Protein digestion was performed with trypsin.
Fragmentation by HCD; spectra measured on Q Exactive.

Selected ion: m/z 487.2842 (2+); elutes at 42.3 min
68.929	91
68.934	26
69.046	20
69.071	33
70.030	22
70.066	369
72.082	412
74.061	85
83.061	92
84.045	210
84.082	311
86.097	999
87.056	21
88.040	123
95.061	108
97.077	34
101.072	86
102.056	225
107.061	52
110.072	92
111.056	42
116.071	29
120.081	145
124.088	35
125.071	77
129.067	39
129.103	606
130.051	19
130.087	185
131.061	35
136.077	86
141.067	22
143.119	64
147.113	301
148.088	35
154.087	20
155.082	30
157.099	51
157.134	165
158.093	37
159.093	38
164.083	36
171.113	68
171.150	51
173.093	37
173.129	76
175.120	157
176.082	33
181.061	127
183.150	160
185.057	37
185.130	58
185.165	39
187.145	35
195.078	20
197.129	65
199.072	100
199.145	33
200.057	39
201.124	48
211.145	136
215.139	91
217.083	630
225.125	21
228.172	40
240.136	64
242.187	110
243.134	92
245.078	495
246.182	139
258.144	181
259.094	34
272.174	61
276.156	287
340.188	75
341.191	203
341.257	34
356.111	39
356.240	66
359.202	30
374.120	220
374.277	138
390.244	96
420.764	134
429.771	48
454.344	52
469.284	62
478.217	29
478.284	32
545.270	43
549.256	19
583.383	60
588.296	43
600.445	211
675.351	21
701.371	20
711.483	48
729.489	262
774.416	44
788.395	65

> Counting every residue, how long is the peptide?
Its length is 8 residues.

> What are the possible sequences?
DEELLKVK - almost certain

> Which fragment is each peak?
  72.082 immonium V
  84.045 immonium E-18
  84.082 immonium K-17
  86.097 immonium L/I
  88.040 a1
  102.056 immonium E
  129.103 y1-18
  130.087 y1-17
  147.113 y1
  215.139 int(EL-28)
  217.083 a2
  225.125 int(EL-18)
  228.172 y2-18
  242.187 int(LK)
  243.134 int(EL)
  245.078 b2
  246.182 y2
  259.094 int(EE)
  341.257 int(LKV)
  356.111 b3-18
  356.240 y6-18^2
  374.120 b3
  374.277 y3
  420.764 y7-18^2
  429.771 y7^2
  454.344 int(LLKV)
  600.445 y5
  711.483 y6-18
  729.489 y6

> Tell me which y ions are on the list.
y1, y2, y3, y5, y6 and y7.